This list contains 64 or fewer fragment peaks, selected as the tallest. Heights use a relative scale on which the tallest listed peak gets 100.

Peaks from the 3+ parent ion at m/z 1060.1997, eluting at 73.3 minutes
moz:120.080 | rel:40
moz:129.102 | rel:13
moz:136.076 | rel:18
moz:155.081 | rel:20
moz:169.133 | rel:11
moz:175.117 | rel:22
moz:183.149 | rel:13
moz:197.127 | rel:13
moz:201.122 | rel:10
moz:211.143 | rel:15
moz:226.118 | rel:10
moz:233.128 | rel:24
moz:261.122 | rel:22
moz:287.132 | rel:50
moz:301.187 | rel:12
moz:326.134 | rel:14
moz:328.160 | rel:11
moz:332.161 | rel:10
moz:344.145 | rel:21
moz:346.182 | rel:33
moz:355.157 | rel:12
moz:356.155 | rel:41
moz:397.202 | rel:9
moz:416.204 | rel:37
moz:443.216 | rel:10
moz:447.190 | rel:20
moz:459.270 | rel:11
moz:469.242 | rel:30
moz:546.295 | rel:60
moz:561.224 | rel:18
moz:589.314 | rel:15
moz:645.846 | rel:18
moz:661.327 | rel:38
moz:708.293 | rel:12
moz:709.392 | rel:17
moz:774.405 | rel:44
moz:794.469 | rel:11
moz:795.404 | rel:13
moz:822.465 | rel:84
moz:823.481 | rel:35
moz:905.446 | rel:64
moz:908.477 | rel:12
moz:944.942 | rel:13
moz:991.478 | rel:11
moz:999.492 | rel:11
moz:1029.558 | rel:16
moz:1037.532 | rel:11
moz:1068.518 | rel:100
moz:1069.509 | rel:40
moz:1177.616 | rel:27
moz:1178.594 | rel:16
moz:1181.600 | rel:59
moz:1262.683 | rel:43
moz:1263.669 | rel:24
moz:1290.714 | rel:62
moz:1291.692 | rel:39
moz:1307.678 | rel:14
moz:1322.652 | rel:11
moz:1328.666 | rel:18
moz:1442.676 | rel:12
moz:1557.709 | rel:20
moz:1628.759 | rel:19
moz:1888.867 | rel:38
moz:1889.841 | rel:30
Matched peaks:
- 175.117: y1 +R
- 346.182: y3 +GN
- 459.270: y4 +L
- 546.295: y5 +S
- 661.327: y6 +D
- 774.405: y7 +L
- 905.446: y8 +M
- 1068.518: y9 +Y
- 1181.600: y10 +L
- 1328.666: y11 +F
- 1557.709: y13 +DN
- 1628.759: y14 +A
- 1888.867: y16 +PY
- 944.942: y16++
- 416.204: b4
- 709.392: b7 +PPV
- 822.465: b8 +L
- 1177.616: b12
- 589.314: b12++
- 1290.714: b13 +L
- 645.846: b13++
- 999.492: b19++
- 794.469: a8
- 169.133: PV-CO internal
- 183.149: LP-CO internal
- 197.127: PV internal
- 201.122: SL internal
- 211.143: LP internal
- 233.128: PY-CO internal
- 261.122: PY internal
- 332.161: PYA internal
- 356.155: PSGN internal
- 447.190: MLDS internal
- 469.242: PSGNL internal
- 561.224: PYADN internal
- 708.293: PYADNF internal
- 120.080: imm. F
- 136.076: imm. Y
Best hit: MAGRPPVLPSGNLPYADNFLYMLDSLGNR
Conf.: confident
PTMs: none; Chemical formula: C142H220N38O41S2; Cleavages seen: 17 of 28; Order not shown by the fragments: M1-R4, P5-V7, P9-N12, P14-Y15, D17-N18, G27-N28

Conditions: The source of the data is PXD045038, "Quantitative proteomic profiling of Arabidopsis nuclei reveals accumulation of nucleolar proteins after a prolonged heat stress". Sample organism: Arabidopsis thaliana. The sample: strain: Col-0; material: seedling nuclei; time: 15-day-old seedlings; medium: MS medium with 1% sucrose; extract: nuclear protein extract. Enzymatic digestion was performed using trypsin. Data acquired on Q Exactive Plus.